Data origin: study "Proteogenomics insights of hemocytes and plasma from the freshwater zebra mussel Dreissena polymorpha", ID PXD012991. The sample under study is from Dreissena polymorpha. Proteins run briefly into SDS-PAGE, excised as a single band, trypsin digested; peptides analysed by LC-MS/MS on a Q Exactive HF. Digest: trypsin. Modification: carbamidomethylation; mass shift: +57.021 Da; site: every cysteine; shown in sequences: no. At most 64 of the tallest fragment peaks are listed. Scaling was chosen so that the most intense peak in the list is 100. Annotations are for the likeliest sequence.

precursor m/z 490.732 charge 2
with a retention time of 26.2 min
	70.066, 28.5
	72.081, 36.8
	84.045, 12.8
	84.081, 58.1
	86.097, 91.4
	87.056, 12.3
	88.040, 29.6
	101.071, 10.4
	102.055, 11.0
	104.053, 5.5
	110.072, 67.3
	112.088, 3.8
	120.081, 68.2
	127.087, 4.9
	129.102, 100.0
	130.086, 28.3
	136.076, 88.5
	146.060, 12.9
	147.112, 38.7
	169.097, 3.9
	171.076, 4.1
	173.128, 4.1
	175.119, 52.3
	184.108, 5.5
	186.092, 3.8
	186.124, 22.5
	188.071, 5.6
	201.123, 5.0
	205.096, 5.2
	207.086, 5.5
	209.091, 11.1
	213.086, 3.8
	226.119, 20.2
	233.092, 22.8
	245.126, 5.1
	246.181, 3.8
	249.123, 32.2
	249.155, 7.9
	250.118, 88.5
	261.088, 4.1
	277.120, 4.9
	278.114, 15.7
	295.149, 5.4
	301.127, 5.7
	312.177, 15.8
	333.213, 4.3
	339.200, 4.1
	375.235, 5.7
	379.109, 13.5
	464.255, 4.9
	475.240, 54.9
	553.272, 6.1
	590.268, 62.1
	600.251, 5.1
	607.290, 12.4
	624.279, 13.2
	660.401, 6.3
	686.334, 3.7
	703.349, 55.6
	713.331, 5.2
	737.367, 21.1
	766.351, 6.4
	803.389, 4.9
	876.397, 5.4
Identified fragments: 86.097 = imm(L/I), 87.056 = a1+, 88.040 = imm(D), 110.072 = imm(H), 112.088 = imm(R-NH3), 136.076 = imm(Y), 175.119 = y1+, 250.118 = a2+, 261.088 = b2-NH3+, 278.114 = b2+, 295.149 = y2-NH3+, 301.127 = internal-YH, 312.177 = y2+, 475.240 = y3+, 590.268 = y4+, 686.334 = y5-NH3+, 703.349 = y5+
Interpretation: NYIDYHR
P(correct): 99%
Modified residues: none
Formula: C44H61N13O13
Monoisotopic mass: 979.4512 Da
Explained intensity: 48%
Taxon: Dreissena polymorpha